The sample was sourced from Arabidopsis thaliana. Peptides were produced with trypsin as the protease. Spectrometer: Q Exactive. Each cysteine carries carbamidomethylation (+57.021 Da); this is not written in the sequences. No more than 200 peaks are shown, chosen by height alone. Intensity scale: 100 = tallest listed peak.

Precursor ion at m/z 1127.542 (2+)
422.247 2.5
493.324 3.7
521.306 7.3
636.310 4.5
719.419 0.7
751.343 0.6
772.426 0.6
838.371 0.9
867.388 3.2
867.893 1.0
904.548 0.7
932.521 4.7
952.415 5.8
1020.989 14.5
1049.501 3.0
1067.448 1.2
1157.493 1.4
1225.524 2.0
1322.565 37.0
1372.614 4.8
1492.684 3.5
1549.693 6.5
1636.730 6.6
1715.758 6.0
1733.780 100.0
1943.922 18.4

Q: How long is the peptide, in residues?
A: The peptide is 23 residues long.

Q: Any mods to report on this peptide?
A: No, nothing to report.

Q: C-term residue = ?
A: Phenylalanine [F].

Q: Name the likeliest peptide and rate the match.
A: VGGPPLPSGGLPGTDNSDQARDF
Confidence: 99%
Close rivals: none found

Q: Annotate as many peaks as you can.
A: y5 (636.310), y6 (751.343), y7 (838.371), y8 (952.415), y9 (1067.448), y11 (1225.524), y12 (1322.565), y14 (1492.684), y15 (1549.693), y16 (1636.730), y17 (1733.780), y17++ (867.388), y19 (1943.922), y20++ (1020.989), y21++ (1049.501), b6 (521.306), b11 (932.521), y17-H2O (1715.758), y17++ M+1 (867.893)

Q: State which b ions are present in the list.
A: b6 and b11.

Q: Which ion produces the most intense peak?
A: m/z 1733.780 represents y17, namely the last 17 residues (PSGGLPGTDNSDQARDF), charge 1+.

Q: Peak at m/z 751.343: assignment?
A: The peak at m/z 751.343 belongs to y6, i.e. the last 6 residues (DQARDF), charge 1+.

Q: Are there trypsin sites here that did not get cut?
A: The sequence shows 1: after R21.